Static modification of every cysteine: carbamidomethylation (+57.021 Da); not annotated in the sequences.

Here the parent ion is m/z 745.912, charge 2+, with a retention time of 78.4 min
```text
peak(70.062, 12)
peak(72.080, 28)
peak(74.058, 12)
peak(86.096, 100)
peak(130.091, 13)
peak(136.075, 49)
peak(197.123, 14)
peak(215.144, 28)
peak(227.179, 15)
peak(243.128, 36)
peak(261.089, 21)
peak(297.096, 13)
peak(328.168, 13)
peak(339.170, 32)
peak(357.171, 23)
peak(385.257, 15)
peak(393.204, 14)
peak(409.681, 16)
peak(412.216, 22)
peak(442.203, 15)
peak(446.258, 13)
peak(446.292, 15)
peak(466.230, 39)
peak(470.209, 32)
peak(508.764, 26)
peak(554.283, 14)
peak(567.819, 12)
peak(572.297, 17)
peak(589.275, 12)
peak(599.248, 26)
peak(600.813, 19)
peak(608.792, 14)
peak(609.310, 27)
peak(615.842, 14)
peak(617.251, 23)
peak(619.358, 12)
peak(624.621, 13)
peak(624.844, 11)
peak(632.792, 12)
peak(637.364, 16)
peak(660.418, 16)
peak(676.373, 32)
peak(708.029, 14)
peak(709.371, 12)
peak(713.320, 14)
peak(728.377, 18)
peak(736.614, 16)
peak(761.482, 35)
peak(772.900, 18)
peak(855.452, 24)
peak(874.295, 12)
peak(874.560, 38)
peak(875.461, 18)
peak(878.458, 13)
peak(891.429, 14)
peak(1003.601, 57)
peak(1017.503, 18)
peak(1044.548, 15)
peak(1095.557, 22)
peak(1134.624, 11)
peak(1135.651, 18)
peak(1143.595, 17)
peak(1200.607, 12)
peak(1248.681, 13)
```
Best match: ELNMELTTISVLK
Confidence in the match: 99%
Molecular formula: C65H115N15O22S; Monoisotopic mass: 1489.8062 Da; Bond coverage: 7 of 12; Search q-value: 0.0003; From protein: Putative methionine--tRNA ligase (L484_011249, W9RLU8); Order not fixed by the main ion series: E1-L2, T8-I9, S10-K13
Labelled peaks:
72.08: imm(V)
74.06: imm(T)
86.10: imm(L/I)
243.13: b2
339.17: b3-H2O
357.17: b3
446.29: y4
470.21: b4-H2O
567.82: y10 2+
599.25: b5-H2O
615.84: y11-H2O 2+
617.25: b5
624.84: y11 2+
660.42: y6
713.32: b6-NH3
761.48: y7
874.56: y8
1003.60: y9
1134.62: y10
1248.68: y11

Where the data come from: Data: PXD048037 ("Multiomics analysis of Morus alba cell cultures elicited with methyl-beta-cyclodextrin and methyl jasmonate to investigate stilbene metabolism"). Source organism: Morus alba. Sample details: material: suspension culture cells; extract: total protein, phenol extraction, tryptic digest; treatment: control (unelicited); time: 72 h. Protease used: trypsin. Setup: 6550 iFunnel Q-TOF LC/MS, CID.